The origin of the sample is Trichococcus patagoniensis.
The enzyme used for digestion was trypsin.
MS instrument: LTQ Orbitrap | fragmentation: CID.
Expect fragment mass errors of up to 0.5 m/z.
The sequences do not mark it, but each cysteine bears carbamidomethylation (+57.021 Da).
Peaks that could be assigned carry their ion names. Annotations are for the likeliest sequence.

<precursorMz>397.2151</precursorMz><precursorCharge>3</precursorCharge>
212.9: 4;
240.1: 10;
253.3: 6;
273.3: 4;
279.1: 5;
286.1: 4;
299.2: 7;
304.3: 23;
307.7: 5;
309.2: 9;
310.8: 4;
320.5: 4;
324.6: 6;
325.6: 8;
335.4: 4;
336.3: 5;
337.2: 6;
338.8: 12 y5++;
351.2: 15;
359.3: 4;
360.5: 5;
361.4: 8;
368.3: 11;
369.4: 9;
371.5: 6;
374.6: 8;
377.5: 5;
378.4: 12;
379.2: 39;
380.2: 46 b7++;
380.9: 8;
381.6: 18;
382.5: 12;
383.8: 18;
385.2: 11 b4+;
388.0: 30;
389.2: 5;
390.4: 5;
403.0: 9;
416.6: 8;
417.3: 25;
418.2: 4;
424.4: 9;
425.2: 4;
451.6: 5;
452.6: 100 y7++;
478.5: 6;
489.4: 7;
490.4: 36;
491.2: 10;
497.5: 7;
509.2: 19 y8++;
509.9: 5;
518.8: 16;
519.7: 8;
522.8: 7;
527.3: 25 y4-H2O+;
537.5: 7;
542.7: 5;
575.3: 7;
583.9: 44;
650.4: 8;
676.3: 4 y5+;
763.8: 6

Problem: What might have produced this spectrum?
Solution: DGLVEMIERK (99%)

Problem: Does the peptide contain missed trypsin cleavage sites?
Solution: 1, C-terminal to R9.

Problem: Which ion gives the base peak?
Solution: m/z 452.6 is due to y7++, that is, the last 7 residues (VEMIERK), charge 2+.

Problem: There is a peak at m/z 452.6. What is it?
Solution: m/z 452.6 corresponds to y7++, i.e. the last 7 residues (VEMIERK), charge 2+.

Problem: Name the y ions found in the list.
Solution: y5, y7 and y8.